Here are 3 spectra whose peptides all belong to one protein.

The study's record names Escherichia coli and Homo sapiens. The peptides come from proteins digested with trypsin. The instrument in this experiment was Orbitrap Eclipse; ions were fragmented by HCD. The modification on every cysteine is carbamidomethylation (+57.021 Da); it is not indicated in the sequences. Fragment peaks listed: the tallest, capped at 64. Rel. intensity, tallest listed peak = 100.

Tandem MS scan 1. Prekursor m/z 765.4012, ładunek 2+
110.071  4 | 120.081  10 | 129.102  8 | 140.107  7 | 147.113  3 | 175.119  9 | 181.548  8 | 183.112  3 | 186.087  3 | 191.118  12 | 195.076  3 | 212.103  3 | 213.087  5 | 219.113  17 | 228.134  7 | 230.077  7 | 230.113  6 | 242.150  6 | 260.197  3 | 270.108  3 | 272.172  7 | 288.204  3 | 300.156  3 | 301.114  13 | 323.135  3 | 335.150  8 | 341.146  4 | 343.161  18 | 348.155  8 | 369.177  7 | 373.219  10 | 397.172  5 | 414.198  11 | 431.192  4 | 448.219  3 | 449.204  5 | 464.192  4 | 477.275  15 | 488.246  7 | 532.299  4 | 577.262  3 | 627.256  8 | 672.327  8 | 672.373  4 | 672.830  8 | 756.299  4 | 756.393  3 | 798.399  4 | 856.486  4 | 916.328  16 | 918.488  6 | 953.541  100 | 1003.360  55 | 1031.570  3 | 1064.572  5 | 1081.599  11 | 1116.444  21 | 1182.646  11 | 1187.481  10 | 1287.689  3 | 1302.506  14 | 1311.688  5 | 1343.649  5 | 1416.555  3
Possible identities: {"FAETQPK(+56.03)K(+56.03)DTPR": 0.90}
What each peak is: 175.119 y(1), 272.172 y(2), 373.219 y(3), 488.246 y(4), 672.373 y(5), 856.486 y(6), 953.541 y(7), 477.275 y(7)^2, 1081.599 y(8), 1182.646 y(9), 1311.688 y(10), 219.113 b(2), 348.155 b(3), 449.204 b(4), 577.262 b(5), 1064.572 y(8)-NH3, 532.299 y(8)-H2O^2, 431.192 b(4)-H2O, 191.118 a(2), 756.393 precursor-H2O^2, 212.103 internal TQ-H2O, 230.113 internal TQ, 300.156 internal K(+56.03)D, 120.081 imm. F

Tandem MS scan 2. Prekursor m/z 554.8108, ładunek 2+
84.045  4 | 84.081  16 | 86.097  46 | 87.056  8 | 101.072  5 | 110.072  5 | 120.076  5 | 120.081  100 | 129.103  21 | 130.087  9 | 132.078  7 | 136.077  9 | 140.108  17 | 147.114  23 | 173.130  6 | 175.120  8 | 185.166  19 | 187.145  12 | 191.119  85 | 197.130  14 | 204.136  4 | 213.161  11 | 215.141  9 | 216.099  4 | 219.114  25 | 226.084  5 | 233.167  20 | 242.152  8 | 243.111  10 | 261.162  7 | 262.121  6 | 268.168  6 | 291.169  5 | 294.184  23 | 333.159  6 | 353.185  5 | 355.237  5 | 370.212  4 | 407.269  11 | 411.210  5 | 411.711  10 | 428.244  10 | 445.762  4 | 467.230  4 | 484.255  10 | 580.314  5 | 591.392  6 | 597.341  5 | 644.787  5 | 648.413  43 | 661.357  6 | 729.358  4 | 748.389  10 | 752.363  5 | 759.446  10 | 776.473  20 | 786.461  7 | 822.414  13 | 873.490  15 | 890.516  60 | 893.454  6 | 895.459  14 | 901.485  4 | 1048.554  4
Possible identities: {"AFNQGK(+56.03)IFK": 0.90}
What each peak is: 147.114 y(1), 294.184 y(2), 407.269 y(3), 591.392 y(4), 648.413 y(5), 776.473 y(6), 890.516 y(7), 445.762 y(7)^2, 219.114 b(2), 333.159 b(3), 129.103 y(1)-H2O, 130.087 y(1)-NH3, 759.446 y(6)-NH3, 873.490 y(7)-NH3, 191.119 a(2), 233.167 internal IF-CO, 242.152 internal GK(+56.03), 243.111 internal NQ, 261.162 internal IF, 262.121 internal FN, 355.237 internal GK(+56.03)I, 370.212 internal QGK(+56.03), 484.255 internal NQGK(+56.03), 84.045 imm. Q-NH3, 84.081 imm. K-NH3, 86.097 imm. L/I, 87.056 imm. N, 101.072 imm. Q, 120.081 imm. F

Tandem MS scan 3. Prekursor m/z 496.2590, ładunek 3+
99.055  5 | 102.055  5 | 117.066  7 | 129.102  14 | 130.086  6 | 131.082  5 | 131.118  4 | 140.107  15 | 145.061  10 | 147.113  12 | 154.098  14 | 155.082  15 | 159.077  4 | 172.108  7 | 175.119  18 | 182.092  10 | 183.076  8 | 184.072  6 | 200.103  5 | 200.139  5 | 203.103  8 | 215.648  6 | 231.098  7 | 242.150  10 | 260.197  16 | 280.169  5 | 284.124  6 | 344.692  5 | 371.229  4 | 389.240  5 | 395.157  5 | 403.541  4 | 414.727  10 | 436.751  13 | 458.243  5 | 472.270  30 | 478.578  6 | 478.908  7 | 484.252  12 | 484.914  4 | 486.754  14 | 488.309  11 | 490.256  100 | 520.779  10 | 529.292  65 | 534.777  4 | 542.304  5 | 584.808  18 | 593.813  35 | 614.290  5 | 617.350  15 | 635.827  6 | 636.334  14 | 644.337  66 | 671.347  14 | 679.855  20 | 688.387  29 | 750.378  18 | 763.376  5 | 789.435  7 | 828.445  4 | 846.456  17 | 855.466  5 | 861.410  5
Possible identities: {"QATENAK(+56.03)EEVRR": 0.90}
What each peak is: 175.119 y(1), 215.648 y(3)^2, 280.169 y(4)^2, 344.692 y(5)^2, 436.751 y(6)^2, 472.270 y(7)^2, 529.292 y(8)^2, 593.813 y(9)^2, 644.337 y(10)^2, 679.855 y(11)^2, 200.103 b(2), 542.304 y(4)-NH3, 671.347 y(5)-NH3, 855.466 y(6)-NH3, 520.779 y(8)-NH3^2, 584.808 y(9)-H2O^2, 635.827 y(10)-NH3^2, 182.092 b(2)-H2O, 183.076 b(2)-NH3, 284.124 b(3)-NH3, 172.108 a(2), 490.256 precursor-H2O^3, 203.103 internal TE-CO, 231.098 internal TE, 102.055 imm. E

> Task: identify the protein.
Elongation factor 1-gamma (EEF1G, P26641, Homo sapiens).

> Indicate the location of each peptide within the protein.
QATENAKEEVRR (126-137), FAETQPKKDTPR (221-232), AFNQGKIFK (429-437).

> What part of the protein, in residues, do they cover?
The coverage comes to 33 of 437 residues, or 8%.